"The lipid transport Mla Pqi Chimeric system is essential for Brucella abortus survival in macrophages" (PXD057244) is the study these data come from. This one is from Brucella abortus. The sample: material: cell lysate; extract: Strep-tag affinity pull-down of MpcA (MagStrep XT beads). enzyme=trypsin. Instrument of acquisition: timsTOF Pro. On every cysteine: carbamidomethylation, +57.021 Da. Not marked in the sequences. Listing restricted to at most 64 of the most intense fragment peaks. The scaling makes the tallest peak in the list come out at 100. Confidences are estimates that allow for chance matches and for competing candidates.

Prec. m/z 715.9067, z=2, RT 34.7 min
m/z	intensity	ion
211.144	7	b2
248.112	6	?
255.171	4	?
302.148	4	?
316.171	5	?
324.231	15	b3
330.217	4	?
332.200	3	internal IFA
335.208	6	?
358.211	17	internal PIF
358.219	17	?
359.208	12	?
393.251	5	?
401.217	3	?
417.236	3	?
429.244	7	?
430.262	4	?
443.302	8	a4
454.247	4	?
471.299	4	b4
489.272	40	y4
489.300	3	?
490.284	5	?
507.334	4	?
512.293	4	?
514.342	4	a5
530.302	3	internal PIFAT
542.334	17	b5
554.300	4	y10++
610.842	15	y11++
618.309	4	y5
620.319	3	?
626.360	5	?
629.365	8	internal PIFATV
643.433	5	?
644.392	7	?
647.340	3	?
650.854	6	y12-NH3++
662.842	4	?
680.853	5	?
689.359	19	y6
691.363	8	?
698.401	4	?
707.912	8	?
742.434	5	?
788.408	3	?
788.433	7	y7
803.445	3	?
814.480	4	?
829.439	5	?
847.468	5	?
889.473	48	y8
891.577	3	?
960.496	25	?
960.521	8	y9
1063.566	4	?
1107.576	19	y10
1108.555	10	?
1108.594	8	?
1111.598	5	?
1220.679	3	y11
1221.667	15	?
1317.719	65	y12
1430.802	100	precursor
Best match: LPIFATVAEGKER
How sure: 99%
Modifications: none; Calculated mass: 1429.7929 Da; Error: +4.1 ppm; Intensity explained: 63%; Cleavages seen: 9 of 12; Organism: Brucella abortus; Residues whose order the peaks leave open: G10-R13